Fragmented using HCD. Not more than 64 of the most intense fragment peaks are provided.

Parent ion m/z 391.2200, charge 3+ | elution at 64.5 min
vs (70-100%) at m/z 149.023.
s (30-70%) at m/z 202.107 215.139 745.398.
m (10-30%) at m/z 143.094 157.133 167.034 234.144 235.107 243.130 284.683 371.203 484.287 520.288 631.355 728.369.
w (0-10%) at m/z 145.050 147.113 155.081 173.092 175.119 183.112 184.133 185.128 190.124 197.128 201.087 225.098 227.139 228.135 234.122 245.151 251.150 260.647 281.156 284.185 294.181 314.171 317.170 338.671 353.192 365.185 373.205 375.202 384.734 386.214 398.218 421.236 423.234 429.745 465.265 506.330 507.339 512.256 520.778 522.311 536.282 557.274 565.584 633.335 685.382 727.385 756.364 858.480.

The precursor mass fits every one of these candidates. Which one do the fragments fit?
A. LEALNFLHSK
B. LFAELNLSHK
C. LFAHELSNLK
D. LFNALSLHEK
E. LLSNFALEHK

Answer A: LEALNFLHSK.

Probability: 0.99
Assignments: y_1 (147.113), y_2 (234.144), y_3 (371.203), y_4 (484.287), y_5 (631.355), y_6 (745.398), y_6 2+ (373.205), y_7 (858.480), y_7 2+ (429.745), y_8 2+ (465.265), b_2 (243.130), b_3 (314.171), y_3-H2O (353.192), y_6-H2O (727.385), y_6-NH3 (728.369), y_7-NH3 2+ (421.236), y_9-H2O 2+ (520.778), a_2 (215.139), internal-LNF (375.202), internal-FLH (398.218)